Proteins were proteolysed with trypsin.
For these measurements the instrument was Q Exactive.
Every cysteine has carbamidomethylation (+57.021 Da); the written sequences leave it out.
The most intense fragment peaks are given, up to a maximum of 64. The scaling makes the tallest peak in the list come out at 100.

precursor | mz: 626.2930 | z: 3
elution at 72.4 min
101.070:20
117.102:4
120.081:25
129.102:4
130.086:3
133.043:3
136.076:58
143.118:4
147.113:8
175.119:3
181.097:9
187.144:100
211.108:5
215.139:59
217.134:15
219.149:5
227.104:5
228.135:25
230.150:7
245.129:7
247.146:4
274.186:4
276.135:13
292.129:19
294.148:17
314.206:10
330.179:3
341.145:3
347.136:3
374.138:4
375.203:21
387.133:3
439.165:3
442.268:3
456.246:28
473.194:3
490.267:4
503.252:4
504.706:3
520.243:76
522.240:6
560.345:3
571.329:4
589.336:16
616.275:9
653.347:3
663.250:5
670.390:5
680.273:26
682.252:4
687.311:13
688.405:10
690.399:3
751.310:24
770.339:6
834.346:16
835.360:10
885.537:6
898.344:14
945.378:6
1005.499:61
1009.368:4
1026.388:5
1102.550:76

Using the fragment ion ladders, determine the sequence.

Precursor: m/z 626.2930; charge: 3+; neutral mass: 1875.857 Da.

y-ion series, C-terminus onward, starting at 19.018 (water plus a proton):
y1 147.113: +128.095 = K
y2 294.148: +147.035 = M(+15.99)
y4 520.243: +226.095 = a mass that would fit E + P
y5 680.273: +160.030 = C(+57.02)
y6 751.310: +71.037 = A
y7 898.344: +147.034 = M(+15.99)
Delta (MH+ - last y): 978.52 = a gap that this step does not resolve

The b ladder begins at 1.007 (a proton) and is read from the N-terminus:
b2 215.139: +214.132 = a mass that would fit L/I + T
b3 314.206: +99.067 = V
b4 442.268: +128.062 = Q
b5 589.336: +147.068 = F
b6 688.405: +99.069 = V

Across the two ladders, b 688.405 to the complement of y 898.344: 291.12 = a mass that would fit Q + Y

So far the sequence reads {214.132}VQFV{291.12}M(+15.99)AC{226.095}M(+15.99)K, with masses in place of the unread parts.

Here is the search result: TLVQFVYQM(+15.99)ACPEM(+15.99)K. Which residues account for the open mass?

214.132: TL, 214.132 by calculation
291.12: YQ, 291.122 by calculation
226.095: PE, 226.095 by calculation
Its calculated mass is 1875.857 Da, and the precursor gives 1875.857.

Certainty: confident, 99%
Peak identities:
- a2, 187.144
- y4, 520.243
- b2, 215.139
- imm Y, 136.076
- y4-64, 456.246
- y5, 680.273
- imm F, 120.081
- internal VQ, 228.135
- y6, 751.310
- internal VQF, 375.203
- imm Q, 101.070
- internal YQ, 292.129
- y2, 294.148
- y7-64, 834.346
- b5, 589.336
- y7, 898.344
- y6-64, 687.311
- y2-18, 276.135
- b3, 314.206
- b6, 688.405
- y5-64, 616.275
- y1, 147.113
- y2-64, 230.150
- b6-18, 670.390
- internal FV-28, 219.149
- internal PE, 227.104
- y5-17, 663.250
- internal FV, 247.146
- b5-18, 571.329
- y1-18, 129.102
- y8-17, 1009.368
- internal PEM(+15.99), 374.138
- y1-17, 130.086
- imm C(cam), 133.043
- y8-18(2+), 504.706
- internal QM(+15.99)A, 347.136
- internal CPE, 387.133
- b4, 442.268
- internal YQM(+15.99), 439.165